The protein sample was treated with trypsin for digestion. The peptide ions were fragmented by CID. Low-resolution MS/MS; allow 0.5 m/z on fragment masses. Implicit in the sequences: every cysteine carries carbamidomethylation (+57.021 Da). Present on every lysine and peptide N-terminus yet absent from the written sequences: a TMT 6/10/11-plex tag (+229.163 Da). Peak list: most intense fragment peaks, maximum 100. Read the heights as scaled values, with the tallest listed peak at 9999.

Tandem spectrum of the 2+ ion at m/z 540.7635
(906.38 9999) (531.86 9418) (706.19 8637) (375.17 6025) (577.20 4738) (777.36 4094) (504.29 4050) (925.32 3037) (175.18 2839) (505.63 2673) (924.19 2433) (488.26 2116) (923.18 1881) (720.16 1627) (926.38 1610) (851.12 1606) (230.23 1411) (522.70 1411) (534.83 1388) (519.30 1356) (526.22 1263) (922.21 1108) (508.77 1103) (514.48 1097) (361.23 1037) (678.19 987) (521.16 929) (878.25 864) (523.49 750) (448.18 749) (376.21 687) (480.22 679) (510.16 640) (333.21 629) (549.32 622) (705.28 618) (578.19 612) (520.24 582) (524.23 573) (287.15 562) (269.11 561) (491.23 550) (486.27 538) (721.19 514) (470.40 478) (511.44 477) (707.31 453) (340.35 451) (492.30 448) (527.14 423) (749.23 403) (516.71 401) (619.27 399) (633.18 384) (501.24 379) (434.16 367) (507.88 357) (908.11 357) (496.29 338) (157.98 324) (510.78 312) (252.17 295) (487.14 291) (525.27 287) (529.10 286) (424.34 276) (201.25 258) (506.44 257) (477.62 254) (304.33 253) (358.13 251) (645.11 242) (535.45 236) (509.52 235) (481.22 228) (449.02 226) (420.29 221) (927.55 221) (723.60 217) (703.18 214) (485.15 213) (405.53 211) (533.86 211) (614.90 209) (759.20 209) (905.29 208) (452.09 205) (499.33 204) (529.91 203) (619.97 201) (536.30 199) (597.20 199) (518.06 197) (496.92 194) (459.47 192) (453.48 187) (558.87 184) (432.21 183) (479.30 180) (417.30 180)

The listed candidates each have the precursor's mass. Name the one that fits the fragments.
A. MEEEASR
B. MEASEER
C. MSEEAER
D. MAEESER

C fits best.

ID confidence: 99%
Peaks accounted for: 175.18 -> y1 | 287.15 -> y2-NH3 | 333.21 -> a1 | 358.13 -> y3-NH3 | 361.23 -> b1 | 375.17 -> y3 | 376.21 -> y3+i | 420.29 -> a2 | 448.18 -> b2 | 449.02 -> b2+i | 486.27 -> y4-H2O | 504.29 -> y4 | 531.86 -> p-H2O²⁺ | 549.32 -> a3 | 577.20 -> b3 | 578.19 -> b3+i | 633.18 -> y5 | 706.19 -> b4 | 707.31 -> b4+i | 720.16 -> y6 | 721.19 -> y6+i | 777.36 -> b5 | 906.38 -> b6